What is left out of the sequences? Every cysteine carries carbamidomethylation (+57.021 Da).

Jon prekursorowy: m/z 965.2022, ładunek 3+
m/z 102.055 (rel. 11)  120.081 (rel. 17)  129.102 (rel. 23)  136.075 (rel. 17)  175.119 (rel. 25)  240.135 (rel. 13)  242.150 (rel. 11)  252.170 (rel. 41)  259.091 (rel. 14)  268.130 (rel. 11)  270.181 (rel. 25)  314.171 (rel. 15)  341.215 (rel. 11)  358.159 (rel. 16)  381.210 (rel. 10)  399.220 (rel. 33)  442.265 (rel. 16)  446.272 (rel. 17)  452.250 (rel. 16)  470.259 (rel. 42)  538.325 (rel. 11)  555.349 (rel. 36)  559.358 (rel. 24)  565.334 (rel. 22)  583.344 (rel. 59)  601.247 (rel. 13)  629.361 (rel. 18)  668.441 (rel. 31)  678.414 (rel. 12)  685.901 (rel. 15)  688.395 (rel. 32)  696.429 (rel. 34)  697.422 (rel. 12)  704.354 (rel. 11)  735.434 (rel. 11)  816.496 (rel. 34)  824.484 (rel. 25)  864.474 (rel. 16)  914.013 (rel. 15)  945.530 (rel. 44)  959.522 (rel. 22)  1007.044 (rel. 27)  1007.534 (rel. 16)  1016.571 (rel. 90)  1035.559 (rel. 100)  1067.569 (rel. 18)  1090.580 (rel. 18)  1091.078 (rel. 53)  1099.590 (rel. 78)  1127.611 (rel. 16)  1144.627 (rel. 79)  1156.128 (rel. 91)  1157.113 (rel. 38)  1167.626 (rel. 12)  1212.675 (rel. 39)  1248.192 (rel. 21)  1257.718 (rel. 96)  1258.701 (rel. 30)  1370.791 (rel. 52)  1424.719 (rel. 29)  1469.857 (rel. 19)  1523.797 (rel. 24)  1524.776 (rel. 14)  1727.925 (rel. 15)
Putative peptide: (fo)-KLEALLQGGEVEEVILQAEKELSLAR (0.90)
Modified residues: formylation on the N-terminus
Chemical formula: C127H217N33O43
Bond coverage: 20 of 25
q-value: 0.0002
Taxon: Mus musculus
Precursor neutral mass: 2892.585 Da
Stretches of unproven order: K1-L2, G9-E10, S23-A25
Matched peaks: {"102.055": "immonium E", "129.102": "a1", "175.119": "y1", "242.150": "LQ internal", "252.170": "b2-H2O", "259.091": "EE internal", "270.181": "b2", "314.171": "LEA internal", "358.159": "EVE internal", "381.210": "b3-H2O", "399.220": "b3", "442.265": "a4", "446.272": "y4", "452.250": "b4-H2O", "470.259": "b4", "555.349": "a5", "559.358": "y5", "565.334": "b5-H2O", "583.344": "b5", "629.361": "y11²⁺", "678.414": "b6-H2O", "685.901": "y12²⁺", "688.395": "y6", "696.429": "b6", "704.354": "b13-NH3²⁺", "735.434": "y13²⁺", "816.496": "y7", "824.484": "b7", "864.474": "y15²⁺", "914.013": "y16²⁺", "945.530": "y8", "959.522": "precursor-NH3³⁺", "1007.044": "y18²⁺", "1016.571": "y9", "1035.559": "y19²⁺", "1067.569": "b10", "1090.580": "y20-H2O²⁺", "1091.078": "y20-NH3²⁺", "1099.590": "y20²⁺", "1127.611": "y10-NH3", "1144.627": "y10", "1156.128": "y21²⁺", "1212.675": "y22²⁺", "1248.192": "y23²⁺", "1257.718": "y11", "1370.791": "y12", "1424.719": "b13", "1469.857": "y13", "1523.797": "b14", "1727.925": "y15"}

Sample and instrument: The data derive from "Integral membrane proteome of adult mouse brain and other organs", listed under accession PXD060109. Taxonomy: Mus musculus. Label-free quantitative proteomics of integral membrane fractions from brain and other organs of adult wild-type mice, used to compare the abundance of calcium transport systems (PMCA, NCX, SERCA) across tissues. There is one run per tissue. Sample conditions: genotype: wild type; material: skeletal muscle; extract: integral membrane fraction (carbonate-extracted); time: adult. The protease used was trypsin.